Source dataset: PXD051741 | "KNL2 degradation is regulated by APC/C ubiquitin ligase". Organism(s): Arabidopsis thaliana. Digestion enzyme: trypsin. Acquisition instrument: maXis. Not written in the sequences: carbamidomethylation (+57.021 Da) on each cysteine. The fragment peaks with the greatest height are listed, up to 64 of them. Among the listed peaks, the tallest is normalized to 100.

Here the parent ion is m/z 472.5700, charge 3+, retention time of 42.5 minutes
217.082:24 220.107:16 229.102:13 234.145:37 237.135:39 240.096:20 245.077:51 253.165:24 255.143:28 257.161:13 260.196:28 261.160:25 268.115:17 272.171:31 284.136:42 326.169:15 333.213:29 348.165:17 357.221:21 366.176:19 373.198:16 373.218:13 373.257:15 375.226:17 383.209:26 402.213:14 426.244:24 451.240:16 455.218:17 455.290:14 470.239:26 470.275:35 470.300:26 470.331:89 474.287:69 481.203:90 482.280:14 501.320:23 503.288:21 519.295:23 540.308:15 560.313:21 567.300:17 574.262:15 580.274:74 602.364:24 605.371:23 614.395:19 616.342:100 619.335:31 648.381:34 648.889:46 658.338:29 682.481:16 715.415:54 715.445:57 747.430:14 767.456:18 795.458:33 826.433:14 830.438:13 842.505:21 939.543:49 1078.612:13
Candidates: {"GYDEVHVPWVSK": "90%"}
PTMs: none
Chemical formula: C66H94N16O19
Intensity explained: 13%
Bonds covered: 5 of 11
Residues the ladder does not order: G1-H6, S11-K12
Peaks accounted for:
- y2, 234.145
- y3, 333.213
- y4, 519.295
- y5, 616.342
- y6, 715.415